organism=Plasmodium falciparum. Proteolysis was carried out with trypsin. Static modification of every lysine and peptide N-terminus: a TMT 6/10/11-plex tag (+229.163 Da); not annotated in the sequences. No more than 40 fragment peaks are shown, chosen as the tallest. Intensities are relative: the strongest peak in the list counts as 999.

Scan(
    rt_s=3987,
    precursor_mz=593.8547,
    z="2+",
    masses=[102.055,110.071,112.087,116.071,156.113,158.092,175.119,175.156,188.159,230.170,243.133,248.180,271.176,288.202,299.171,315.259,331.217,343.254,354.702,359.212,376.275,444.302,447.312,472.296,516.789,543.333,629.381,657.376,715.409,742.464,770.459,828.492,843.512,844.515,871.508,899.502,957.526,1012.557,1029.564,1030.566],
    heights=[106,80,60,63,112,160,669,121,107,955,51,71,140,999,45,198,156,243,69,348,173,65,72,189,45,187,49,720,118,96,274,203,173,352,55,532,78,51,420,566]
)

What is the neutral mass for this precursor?
That works out to 1185.695 Da: (m/z − 1.00728) × 2.

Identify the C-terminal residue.
R (arginine).

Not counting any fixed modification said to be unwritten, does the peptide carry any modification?
Nope.

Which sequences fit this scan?
EIANIEIR (99%)

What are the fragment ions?
y1	175.119
y2	288.202
y6	715.409
y7	828.492
b1	359.212
b2	472.296
b3	543.333
b4	657.376
b5	770.459
b6	899.502
y1-NH3	158.092
y2-NH3	271.176
a1	331.217
a2	444.302
a4	629.381
a5	742.464
a6	871.508
int IE	243.133
int IAN	299.171
immonium E	102.055
immonium R-NH3	112.087
intact tag	230.170

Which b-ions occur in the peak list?
b1, b2, b3, b4, b5 and b6.

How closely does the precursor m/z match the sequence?
Calc. m/z 593.8533, error +2.4 ppm.

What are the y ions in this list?
y1, y2, y6 and y7.

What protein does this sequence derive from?
Chaperone protein ClpB1 (PF3D7_0816600, Q8IB03), residues 985 to 992.